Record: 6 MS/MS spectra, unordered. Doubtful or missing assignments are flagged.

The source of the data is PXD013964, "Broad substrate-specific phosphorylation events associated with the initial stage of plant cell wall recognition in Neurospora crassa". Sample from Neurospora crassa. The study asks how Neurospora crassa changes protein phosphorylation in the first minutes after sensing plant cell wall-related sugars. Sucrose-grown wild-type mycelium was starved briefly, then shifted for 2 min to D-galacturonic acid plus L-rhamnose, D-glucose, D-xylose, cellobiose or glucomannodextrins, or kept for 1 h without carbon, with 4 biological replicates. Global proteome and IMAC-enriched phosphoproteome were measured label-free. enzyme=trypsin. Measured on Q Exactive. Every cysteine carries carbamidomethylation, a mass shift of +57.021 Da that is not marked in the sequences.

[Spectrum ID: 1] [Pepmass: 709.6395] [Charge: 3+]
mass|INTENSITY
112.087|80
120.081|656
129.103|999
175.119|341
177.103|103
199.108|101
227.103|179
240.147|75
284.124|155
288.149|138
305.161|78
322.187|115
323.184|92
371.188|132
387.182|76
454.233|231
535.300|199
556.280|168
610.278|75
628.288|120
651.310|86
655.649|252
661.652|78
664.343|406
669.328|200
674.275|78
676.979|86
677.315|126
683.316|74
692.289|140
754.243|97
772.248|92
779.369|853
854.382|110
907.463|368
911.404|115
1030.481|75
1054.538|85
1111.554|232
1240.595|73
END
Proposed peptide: RMT(+79.97)M(+15.99)SSPEGFKDENVFR (weak, 45%) or RMTM(+15.99)SS(+79.97)PEGFKDENVFR (very weak, 35%) or RMTM(+15.99)S(+79.97)SPEGFKDENVFR (very weak, 15%)
Peak annotations for the first candidate:
m/z 112.087: Imm-R-NH3
m/z 120.081: Imm-F
m/z 175.119: y1
m/z 199.108: PE-CO internal
m/z 227.103: PE internal
m/z 284.124: PEG internal
m/z 288.149: b2
m/z 305.161: y2-NH3
m/z 322.187: y2
m/z 371.188: b3-H3PO4
m/z 454.233: y7^2+
m/z 535.300: y4
m/z 556.280: y9^2+
m/z 664.343: y5
m/z 669.328: y11^2+
m/z 676.979: p-H3PO4^3+
m/z 677.315: p-H3PO4^3+ isotope
m/z 692.289: b6-H3PO4
m/z 772.248: b6-H2O
m/z 779.369: y6
m/z 854.382: b15-H3PO4^2+
m/z 907.463: y7
m/z 1054.538: y8
m/z 1111.554: y9
m/z 1240.595: y10

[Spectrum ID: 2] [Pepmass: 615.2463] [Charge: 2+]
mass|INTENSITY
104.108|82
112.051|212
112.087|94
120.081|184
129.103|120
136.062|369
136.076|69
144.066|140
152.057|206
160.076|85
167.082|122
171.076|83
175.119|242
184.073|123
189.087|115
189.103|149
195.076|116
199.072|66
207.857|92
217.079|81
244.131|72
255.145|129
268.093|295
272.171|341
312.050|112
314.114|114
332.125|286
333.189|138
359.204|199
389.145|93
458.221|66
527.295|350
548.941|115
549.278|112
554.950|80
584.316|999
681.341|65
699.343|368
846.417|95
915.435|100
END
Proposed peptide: DTS(+79.97)FDGPASPR (strong, 95%)
Bond coverage: 8 of 10
Peak annotations:
m/z 112.087: Imm-R-NH3
m/z 120.081: Imm-F
m/z 175.119: y1
m/z 189.087: a2
m/z 199.072: b2-H2O
m/z 217.079: b2
m/z 255.145: y2-NH3
m/z 272.171: y2
m/z 359.204: y3
m/z 458.221: y9-H3PO4^2+
m/z 527.295: y5
m/z 584.316: y6
m/z 699.343: y7
m/z 846.417: y8
m/z 915.435: y9-H3PO4

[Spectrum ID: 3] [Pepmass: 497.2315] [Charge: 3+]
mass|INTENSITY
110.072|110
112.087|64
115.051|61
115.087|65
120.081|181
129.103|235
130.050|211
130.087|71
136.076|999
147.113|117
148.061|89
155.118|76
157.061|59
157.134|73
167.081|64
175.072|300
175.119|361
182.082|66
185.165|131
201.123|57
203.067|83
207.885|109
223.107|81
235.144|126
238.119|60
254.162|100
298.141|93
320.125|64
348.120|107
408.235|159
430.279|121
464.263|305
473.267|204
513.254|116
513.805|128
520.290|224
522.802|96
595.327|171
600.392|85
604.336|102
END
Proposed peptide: SSGRSTNSHAM(+15.99)PNK (weak, 60%)
Peak annotations:
m/z 110.072: Imm-H
m/z 112.087: Imm-R-NH3
m/z 129.103: y1-H2O
m/z 130.087: y1-NH3
m/z 147.113: y1
m/z 157.061: b2-H2O
m/z 175.072: b2
m/z 238.119: b5^2+

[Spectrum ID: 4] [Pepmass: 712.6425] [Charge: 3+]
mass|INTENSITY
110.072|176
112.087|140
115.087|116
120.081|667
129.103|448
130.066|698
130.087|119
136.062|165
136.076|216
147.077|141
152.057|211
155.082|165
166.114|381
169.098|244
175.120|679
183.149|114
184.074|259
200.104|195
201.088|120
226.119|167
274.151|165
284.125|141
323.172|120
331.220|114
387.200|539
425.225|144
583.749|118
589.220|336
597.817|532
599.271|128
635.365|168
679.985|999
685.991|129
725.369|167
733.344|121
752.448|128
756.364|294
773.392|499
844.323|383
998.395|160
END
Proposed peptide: SDRDDWS(+79.97)PGPAVPESERR (strong, 90%)
Bond coverage: 6 of 17
Peak annotations:
m/z 112.087: Imm-R-NH3
m/z 155.082: PG internal
m/z 166.114: y2^2+
m/z 169.098: PA internal
m/z 175.120: y1
m/z 226.119: GPA internal
m/z 274.151: y4^2+
m/z 323.172: PGPA internal
m/z 331.220: y2
m/z 387.200: y6^2+
m/z 583.749: b11-H3PO4^2+
m/z 589.220: b5
m/z 597.817: y11^2+
m/z 679.985: p-H3PO4^3+
m/z 725.369: y13-H3PO4^2+
m/z 756.364: y6-NH3
m/z 773.392: y6
m/z 844.323: b7-H3PO4
m/z 998.395: b9-H3PO4

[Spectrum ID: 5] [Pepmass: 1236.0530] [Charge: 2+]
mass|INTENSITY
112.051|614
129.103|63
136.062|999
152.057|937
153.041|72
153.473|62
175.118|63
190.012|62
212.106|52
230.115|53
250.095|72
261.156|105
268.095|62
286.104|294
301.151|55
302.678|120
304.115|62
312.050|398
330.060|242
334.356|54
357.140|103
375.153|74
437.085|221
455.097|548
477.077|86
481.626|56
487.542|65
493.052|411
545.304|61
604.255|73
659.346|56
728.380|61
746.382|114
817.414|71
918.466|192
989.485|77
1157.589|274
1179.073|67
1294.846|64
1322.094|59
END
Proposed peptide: DSTAQTSAQVASS(+79.97)PAATASNGNLNK (moderate, 65%) or DSTAQTSAQVAS(+79.97)SPAATASNGNLNK (very weak, 25%)
Peak annotations for the first candidate:
m/z 129.103: y1-H2O
m/z 261.156: y2
m/z 286.104: b3-H2O
m/z 301.151: TAQ internal
m/z 304.115: b3
m/z 357.140: b4-H2O
m/z 375.153: b4
m/z 545.304: y5
m/z 604.255: b6
m/z 659.346: y6
m/z 728.380: y7-H2O
m/z 746.382: y7
m/z 817.414: y8
m/z 918.466: y9
m/z 989.485: y10
m/z 1157.589: y12

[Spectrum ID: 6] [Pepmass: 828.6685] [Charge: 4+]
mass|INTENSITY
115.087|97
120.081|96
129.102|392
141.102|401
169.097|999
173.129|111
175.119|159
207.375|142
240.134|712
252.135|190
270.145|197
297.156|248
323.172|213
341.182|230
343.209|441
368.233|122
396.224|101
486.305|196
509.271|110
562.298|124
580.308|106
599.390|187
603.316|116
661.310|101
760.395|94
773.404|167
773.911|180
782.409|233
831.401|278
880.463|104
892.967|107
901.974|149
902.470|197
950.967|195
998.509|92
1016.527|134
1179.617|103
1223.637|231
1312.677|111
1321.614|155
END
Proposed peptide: VKTEPSTTATPAAGVPAAPATAPAVKDEATS(+79.97)PAR (weak, 50%) or VKTEPSTTATPAAGVPAAPATAPAVKDEAT(+79.97)SPAR (very weak, 10%)
Peak annotations for the first candidate:
m/z 175.119: y1
m/z 240.134: PAA internal
m/z 252.135: ATP-H2O internal
m/z 270.145: ATP internal
m/z 297.156: PAAG internal
m/z 341.182: ATPA internal
m/z 343.209: y3
m/z 396.224: PAAGV internal
m/z 509.271: PAAPAT internal
m/z 661.310: y12^2+
m/z 782.409: y16-H3PO4^2+
m/z 831.401: y16^2+
m/z 901.974: y19-H3PO4^2+
m/z 902.470: y19-H3PO4^2+ isotope
m/z 950.967: y19^2+
m/z 998.509: b10-H2O
m/z 1016.527: b10
m/z 1223.637: y12-H3PO4
m/z 1312.677: b14
m/z 1321.614: y12